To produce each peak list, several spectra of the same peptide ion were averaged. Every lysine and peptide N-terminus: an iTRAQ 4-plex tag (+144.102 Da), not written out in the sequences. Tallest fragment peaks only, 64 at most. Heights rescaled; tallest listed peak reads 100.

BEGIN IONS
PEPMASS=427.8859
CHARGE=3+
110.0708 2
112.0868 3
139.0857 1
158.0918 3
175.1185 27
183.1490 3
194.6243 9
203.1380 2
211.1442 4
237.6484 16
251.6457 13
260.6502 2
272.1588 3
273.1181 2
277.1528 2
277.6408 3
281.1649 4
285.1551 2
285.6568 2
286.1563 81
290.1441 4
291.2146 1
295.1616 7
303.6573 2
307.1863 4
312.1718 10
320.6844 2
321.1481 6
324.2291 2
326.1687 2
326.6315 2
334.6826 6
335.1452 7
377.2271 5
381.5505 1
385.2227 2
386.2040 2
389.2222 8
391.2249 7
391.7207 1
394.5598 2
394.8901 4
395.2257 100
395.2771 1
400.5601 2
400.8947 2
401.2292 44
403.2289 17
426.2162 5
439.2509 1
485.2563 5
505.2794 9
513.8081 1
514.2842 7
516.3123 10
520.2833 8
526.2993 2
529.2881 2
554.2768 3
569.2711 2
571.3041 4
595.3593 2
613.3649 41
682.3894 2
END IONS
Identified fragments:
y(1) +R: 175.1185
y(2) +D: 290.1441
y(3) +L: 403.2289
y(4) +L: 516.3123
y(5) +P: 613.3649
y(5)(2+): 307.1863
b(2)(2+) +SR: 194.6243
b(3)(2+) +N: 251.6457
b(4)(2+) +S[Phospho]: 335.1452
y(1)-17: 158.0918
y(2)-17: 273.1181
y(3)-18: 385.2227
y(3)-17: 386.2040
y(5)-18: 595.3593
y(6)-98: 682.3894
b(3)-17: 485.2563
b(4)-98: 571.3041
b(4)-98(2+): 286.1563
b(4)-17(2+): 326.6315
b(5)-98(2+): 334.6826
b(6)-98(2+): 391.2249
b(8)-98(2+): 505.2794
p-98(3+): 395.2257
internal PL-28: 183.1490
internal PL: 211.1442
internal PLL: 324.2291
internal PLLD: 439.2509
imm R-17: 112.0868
b(6)-98(2+) iso1: 391.7207
Proposed peptide: SRNS[Phospho]PLLDR
ID confidence: 0.99
PTMs: phosphorylation on S4 | Molecular formula: C47[13C]3H89N17[15N]O19P | Protein match: Serine/threonine-protein kinase MARK2 (Mark2, Q05512)

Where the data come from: The biological source of the sample is Mus musculus. These are HCD spectra.